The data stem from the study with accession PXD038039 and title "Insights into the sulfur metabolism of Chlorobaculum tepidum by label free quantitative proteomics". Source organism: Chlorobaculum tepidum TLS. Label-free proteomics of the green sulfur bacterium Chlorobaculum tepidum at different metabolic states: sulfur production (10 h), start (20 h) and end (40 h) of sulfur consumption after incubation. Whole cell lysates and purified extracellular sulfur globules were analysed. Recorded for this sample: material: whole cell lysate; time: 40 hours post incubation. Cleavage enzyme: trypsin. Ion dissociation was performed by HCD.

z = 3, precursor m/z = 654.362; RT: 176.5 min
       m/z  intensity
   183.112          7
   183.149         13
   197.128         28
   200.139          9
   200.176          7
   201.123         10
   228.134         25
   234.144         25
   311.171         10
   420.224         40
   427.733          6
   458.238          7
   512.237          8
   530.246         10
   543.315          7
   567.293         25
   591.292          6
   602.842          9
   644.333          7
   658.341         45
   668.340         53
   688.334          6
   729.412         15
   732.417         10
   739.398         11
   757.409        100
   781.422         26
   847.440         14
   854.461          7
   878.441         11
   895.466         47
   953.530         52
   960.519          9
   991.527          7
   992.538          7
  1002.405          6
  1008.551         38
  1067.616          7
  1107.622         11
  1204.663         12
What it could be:
1) KVSIDDVPVLNLTFWSK (very high)
Formula: C92H145N21O26
Backbone bonds with an ion: 11 of 16
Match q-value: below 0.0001
Protein: AcrB/AcrD/AcrF family protein (CT2047, Q8KAV4)
Protein positions: 135-151
Measured neutral mass: 1960.064 Da
Order not fixed by the main ion series: K1-D5, S16-K17
Fragment matches: 234.144 is y2 | 420.224 is y3 | 567.293 is y4 | 668.340 is y5 | 781.422 is y6 | 895.466 is y7 | 1008.551 is y8 | 1107.622 is y9 | 1204.663 is y10 | 602.842 is y10(2+) | 543.315 is b5 | 658.341 is b6 | 757.409 is b7 | 854.461 is b8 | 427.733 is b8(2+) | 953.530 is b9 | 878.441 is y7-NH3 | 991.527 is y8-NH3 | 739.398 is b7-H2O | 200.176 is a2 | 729.412 is a7 | 183.112 is int. SI-H2O | 197.128 is int. VP | 201.123 is int. SI | 992.538 is y8-NH3 isotope
Another precursor seems to contribute: INM[Oxidation]LEAVSELDETLLEK (3+, m/z 655.00): 228.134 is b2 | 688.334 is b6 | 732.417 is y6 | 847.440 is y7 | 960.519 is y8